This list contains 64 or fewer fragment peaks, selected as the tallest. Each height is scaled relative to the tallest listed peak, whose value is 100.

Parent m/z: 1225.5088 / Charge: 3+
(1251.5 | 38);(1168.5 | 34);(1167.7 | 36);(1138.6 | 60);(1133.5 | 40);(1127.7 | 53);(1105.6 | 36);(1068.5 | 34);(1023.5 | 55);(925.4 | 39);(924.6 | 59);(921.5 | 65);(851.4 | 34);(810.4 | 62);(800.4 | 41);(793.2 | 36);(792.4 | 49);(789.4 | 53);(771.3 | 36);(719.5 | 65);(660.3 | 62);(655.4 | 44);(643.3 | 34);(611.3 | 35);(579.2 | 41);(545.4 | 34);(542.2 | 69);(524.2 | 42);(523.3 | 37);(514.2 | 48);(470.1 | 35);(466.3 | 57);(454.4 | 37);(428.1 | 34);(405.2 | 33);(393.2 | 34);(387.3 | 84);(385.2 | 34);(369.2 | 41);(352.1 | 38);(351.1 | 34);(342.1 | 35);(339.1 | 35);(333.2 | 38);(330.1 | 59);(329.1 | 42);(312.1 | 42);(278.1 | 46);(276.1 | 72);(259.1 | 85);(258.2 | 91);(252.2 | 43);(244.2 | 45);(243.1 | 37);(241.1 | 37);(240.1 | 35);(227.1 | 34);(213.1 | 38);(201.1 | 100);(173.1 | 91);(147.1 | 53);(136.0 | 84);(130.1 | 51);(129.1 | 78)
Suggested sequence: SLEETLHNVDLSS[+79.9663]DDELPRDEEALEDS[+79.9663]AEEK (confidence 0.70); alternatively SLEETLHNVDLS[+79.9663]SDDELPRDEEALEDS[+79.9663]AEEK (confidence 0.30)
Same sequence; the site is what is uncertain.
Source protein: Caveolae-associated protein 2 (Cavin2, Q63918); Organism: Mus musculus; Precursor neutral mass: 3673.505 Da
Peak identities (best match):
y(1)-H2O 129.1
y(1) 147.1
a(2) 173.1
b(2) 201.1
y(2) 276.1
b(3) 330.1
y(3) 405.2
y(5) 643.3
b(6)-H2O 655.4
y(6)-H3PO4 660.3
b(7) 810.4
b(9) 1023.5
b(10) 1138.6

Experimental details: Species: Mus musculus. Measurements were performed with Orbitrap Fusion Lumos as the instrument. Fragment masses are of low resolution, good to about 0.5 m/z.